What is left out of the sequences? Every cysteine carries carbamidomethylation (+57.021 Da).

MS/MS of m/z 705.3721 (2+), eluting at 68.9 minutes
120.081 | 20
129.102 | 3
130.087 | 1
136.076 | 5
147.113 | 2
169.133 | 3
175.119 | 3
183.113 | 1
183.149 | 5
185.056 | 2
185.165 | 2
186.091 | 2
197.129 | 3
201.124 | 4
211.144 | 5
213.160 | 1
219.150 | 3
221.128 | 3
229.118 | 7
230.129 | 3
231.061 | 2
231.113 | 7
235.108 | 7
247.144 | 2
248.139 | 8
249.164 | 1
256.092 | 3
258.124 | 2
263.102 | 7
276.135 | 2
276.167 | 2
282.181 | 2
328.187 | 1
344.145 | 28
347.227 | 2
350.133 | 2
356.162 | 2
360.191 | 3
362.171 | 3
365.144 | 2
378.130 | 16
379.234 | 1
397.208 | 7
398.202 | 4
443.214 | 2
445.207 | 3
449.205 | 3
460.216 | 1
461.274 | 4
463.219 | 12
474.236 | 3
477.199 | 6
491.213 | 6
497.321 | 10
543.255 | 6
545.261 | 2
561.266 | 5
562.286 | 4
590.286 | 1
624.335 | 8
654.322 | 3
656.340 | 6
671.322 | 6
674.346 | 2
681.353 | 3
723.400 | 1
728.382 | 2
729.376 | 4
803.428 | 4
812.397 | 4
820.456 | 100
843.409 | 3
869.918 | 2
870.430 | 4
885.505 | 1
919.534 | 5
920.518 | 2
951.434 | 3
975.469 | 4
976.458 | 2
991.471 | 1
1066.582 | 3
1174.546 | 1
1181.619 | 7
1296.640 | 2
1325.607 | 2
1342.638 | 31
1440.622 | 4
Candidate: IDDFVPVYNSIK
Probability correct: 99%
PTMs: none; Monoisotopic mass: 1408.7238 Da; Mass error: +4.1 ppm; Precursor neutral mass: 1408.730 Da
Fragment assignments:
y1: 147.113
y3: 347.227
y4: 461.274
y5: 624.335
y6: 723.400
y7: 820.456
y8: 919.534
y9: 1066.582
y10: 1181.619
y11: 1296.640
b2: 229.118
b3: 344.145
b4: 491.213
b5: 590.286
y1-H2O: 129.102
y1-NH3: 130.087
y7-NH3: 803.428
a2: 201.124
a4: 463.219
a5: 562.286
int(VP-CO): 169.133
int(VP): 197.129
int(FV-CO): 219.150
int(DD): 231.061
int(DF-CO): 235.108
int(FV): 247.144
int(DF): 263.102
int(PVY): 360.191
int(DFV): 362.171
int(YNS): 365.144
int(DDF): 378.130
int(PVYN): 474.236
int(DDFV): 477.199
int(PVYNS): 561.266
int(PVYNSI): 674.346
imm F: 120.081
imm Y: 136.076

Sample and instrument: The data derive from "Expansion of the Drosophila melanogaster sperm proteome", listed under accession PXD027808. Species sampled: Drosophila melanogaster. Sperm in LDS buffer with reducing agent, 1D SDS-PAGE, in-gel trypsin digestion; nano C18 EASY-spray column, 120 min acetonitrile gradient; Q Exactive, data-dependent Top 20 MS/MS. Recorded for this sample: strain: w1118; material: sperm from seminal vesicles; time: 7 days old; medium: cornmeal medium. Peptides were produced with trypsin as the protease. MS/MS acquired on Q Exactive.